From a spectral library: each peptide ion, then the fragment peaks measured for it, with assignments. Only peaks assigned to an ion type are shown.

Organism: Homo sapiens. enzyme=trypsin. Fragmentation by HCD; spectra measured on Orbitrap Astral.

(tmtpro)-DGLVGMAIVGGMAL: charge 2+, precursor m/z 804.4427
214.117 : 161 "internal VGG" | 317.129 : 76 "internal GGMA" | 420.239 : 116 "b1" | 562.356 : 114 "a3" |
590.344 : 175 "b3" | 689.415 : 160 "b4" | 746.440 : 1000 "b5" | 877.478 : 356 "b6" |
948.513 : 755 "b7" | 1061.598 : 309 "b8"
Probability correct: 99%

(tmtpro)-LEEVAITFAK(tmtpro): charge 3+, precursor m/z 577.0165
120.080 : 818 "imm(F)" | 197.128 : 108 "internal IT-H2O" | 215.139 : 102 "internal IT" | 259.094 : 118 "internal EE" |
286.174 : 146 "internal AIT" | 305.213 : 93 "cleaved tag" | 418.297 : 150 "b1" | 451.318 : 690 "y1" |
522.359 : 651 "y2" | 547.341 : 117 "b2" | 669.426 : 271 "y3" | 676.383 : 1000 "b3" |
770.478 : 284 "y4" | 775.447 : 721 "b4" | 818.492 : 92 "a5" | 846.489 : 771 "b5"
Probability correct: 99%

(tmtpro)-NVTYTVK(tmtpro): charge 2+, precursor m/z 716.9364
305.212 : 127 "cleaved tag" | 391.268 : 272 "a1" | 419.254 : 325 "b1" | 451.320 : 1000 "y1" |
518.325 : 211 "b2" | 550.390 : 270 "y2" | 601.358 : 140 "b3-H2O" | 619.373 : 124 "b3" |
651.437 : 290 "y3" | 814.512 : 158 "y4" | 883.486 : 633 "b5" | 915.541 : 501 "y5" |
1014.612 : 222 "y6"
Probability correct: 99%